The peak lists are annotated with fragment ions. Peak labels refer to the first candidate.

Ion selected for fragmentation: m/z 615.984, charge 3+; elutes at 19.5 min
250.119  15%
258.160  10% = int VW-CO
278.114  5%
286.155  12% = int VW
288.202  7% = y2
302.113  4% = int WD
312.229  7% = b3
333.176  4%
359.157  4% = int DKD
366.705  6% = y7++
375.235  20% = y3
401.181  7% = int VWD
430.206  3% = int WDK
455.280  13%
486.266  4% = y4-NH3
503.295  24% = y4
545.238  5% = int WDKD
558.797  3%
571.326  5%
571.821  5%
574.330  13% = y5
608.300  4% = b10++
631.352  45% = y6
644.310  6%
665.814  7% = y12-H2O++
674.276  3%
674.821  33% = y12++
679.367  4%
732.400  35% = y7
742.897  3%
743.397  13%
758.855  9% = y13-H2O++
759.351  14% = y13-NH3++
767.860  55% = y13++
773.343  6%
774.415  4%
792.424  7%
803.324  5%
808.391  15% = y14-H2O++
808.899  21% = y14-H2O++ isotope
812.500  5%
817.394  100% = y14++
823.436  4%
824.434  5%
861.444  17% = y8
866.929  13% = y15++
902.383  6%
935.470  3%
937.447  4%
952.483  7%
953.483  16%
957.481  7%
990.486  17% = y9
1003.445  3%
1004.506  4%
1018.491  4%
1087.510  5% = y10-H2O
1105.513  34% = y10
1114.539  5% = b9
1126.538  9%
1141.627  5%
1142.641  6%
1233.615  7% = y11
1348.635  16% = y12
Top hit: LVVWDKDEETGAQSIR, 99%
PTMs: none | Elemental formula: C80H128N22O28 | Bond coverage: 14 of 15 | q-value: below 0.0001 | Source protein: DNA-directed RNA polymerase subunit beta (rpoB, Q1D7U3) | Protein positions: 106-121 | Neutral mass: 1844.930 Da | Order not fixed by the main ion series: I15-R16

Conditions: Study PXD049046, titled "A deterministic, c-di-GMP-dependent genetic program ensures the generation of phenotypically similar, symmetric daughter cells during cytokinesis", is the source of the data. Sample: Myxococcus xanthus. The sample: material: cells; treatment: biotin 100 µM and cephalexin 35 µg/ml; time: 4 h; medium: 1% CTT liquid medium; extract: streptavidin enrichment of biotinylated proteins, on-bead tryptic digest. enzyme=trypsin. Setup: Orbitrap Exploris 480, HCD.